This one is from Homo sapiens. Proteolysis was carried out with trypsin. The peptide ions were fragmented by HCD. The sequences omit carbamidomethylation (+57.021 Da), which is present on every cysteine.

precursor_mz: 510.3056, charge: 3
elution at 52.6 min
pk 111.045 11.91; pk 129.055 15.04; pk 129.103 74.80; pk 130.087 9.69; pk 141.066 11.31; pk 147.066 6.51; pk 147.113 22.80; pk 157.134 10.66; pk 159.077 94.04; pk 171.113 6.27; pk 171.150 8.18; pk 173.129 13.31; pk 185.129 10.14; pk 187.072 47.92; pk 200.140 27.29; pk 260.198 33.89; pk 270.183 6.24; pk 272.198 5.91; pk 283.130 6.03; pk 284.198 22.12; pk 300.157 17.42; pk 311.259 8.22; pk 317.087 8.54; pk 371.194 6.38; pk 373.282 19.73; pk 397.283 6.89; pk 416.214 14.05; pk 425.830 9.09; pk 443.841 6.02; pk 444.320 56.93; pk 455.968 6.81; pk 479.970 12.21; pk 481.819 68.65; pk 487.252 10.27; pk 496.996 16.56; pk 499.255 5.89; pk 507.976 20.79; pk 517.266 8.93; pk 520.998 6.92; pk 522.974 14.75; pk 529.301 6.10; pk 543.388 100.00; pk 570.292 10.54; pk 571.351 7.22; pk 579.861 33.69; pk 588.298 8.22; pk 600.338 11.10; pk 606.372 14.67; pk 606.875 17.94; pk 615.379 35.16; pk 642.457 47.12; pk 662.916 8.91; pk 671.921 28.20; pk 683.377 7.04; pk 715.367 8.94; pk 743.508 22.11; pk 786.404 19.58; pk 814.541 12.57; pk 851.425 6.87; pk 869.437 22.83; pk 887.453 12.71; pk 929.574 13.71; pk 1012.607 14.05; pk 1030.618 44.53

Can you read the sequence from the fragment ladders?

Neutral mass 1527.895 Da (precursor m/z 510.3056, 3+).

Series: y; read from: C-terminus; start: water plus a proton (19.018):
y1 147.113: +128.095 = K
y2 260.198: +113.085 = L/I
y3 373.282: +113.084 = L/I
y4 444.320: +71.038 = A
y5 543.388: +99.068 = V
y6 642.457: +99.069 = V
y7 743.508: +101.051 = T
y8 814.541: +71.033 = A
y9 929.574: +115.033 = D
y10 1030.618: +101.044 = T
MH+ minus the last y ion: 498.28 = unidentified residues

With a proton (1.007) as the starting point, the b ladder from the N-terminus reads:
b 187.072: +186.065 = tentatively W, or A + D, or E + G, order unknown
b 300.157: +113.085 = L/I
b 371.194: +71.037 = A
b 600.338: +229.144 = tentatively K + T, order unknown
b 715.367: +115.029 = D
b 786.404: +71.037 = A
b 887.453: +101.049 = T

Given the precursor mass, the b ion at 371.194 and the y ion at 1030.618 break bonds that are 128.10 apart: K

That gives {186.065}LAKTDATVVALLK; these steps do not settle the rest. Read L as L or I.

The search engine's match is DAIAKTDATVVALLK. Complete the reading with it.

The gap of 186.065 is DA, calculated 186.064.
Whole peptide: calculated 1527.887 Da, measured 1527.895.

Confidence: 0.99
Annotated peaks:
  147.113 y1 +K
  260.198 y2 +L
  373.282 y3 +L
  444.320 y4 +A
  543.388 y5 +V
  272.198 y5++
  642.457 y6 +V
  743.508 y7 +T
  814.541 y8 +A
  929.574 y9 +D
  1030.618 y10 +T
  579.861 y11++ +K
  615.379 y12++ +A
  671.921 y13++ +I
  187.072 b2 +DA
  300.157 b3 +I
  371.194 b4 +A
  600.338 b6 +KT
  715.367 b7 +D
  786.404 b8 +A
  887.453 b9 +T
  129.103 y1-H2O
  130.087 y1-NH3
  1012.607 y10-H2O
  571.351 y11-NH3++
  606.372 y12-H2O++
  662.916 y13-H2O++
  869.437 b9-H2O
  159.077 a2
  157.134 int(AI-CO)
  171.113 int(VA)
  185.129 int(AI)
  200.140 int(AK)
  270.183 int(VVA)
  284.198 int(VAL)
  397.283 int(VALL)
  416.214 int(AKTD)
  606.875 y12-H2O++ isotope